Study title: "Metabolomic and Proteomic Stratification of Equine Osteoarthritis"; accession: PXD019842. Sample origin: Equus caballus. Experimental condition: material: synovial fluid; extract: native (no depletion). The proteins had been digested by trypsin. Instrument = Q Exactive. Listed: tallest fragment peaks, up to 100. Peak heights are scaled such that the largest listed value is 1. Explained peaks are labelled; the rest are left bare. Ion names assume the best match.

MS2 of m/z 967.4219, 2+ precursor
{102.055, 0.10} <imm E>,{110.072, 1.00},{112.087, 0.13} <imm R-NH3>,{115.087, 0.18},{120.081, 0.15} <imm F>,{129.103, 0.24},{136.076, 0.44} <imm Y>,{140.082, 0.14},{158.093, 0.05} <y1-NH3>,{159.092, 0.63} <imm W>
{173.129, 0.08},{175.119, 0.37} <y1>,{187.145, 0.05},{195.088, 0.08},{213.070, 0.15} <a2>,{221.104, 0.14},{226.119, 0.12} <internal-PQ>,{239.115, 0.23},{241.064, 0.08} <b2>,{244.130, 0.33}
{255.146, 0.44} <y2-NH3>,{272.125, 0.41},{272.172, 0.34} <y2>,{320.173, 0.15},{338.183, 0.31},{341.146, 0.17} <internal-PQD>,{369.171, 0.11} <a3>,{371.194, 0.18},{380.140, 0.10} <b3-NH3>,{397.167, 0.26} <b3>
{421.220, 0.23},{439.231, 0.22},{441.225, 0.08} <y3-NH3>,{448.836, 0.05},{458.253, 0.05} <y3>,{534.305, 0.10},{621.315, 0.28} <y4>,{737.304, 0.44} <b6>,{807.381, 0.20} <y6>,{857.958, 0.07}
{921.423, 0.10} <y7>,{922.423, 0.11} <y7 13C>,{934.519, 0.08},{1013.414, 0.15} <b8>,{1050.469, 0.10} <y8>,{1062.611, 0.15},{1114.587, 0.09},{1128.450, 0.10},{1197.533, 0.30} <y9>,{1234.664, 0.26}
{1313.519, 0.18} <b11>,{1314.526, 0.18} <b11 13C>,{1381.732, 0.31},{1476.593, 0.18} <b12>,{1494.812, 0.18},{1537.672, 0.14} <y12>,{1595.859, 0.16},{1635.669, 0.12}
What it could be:
1. C[Pyro-carbamidomethyl]PRPQDFENGEYWPR (leaning, 75%)
Precursor neutral mass: 1932.829 Da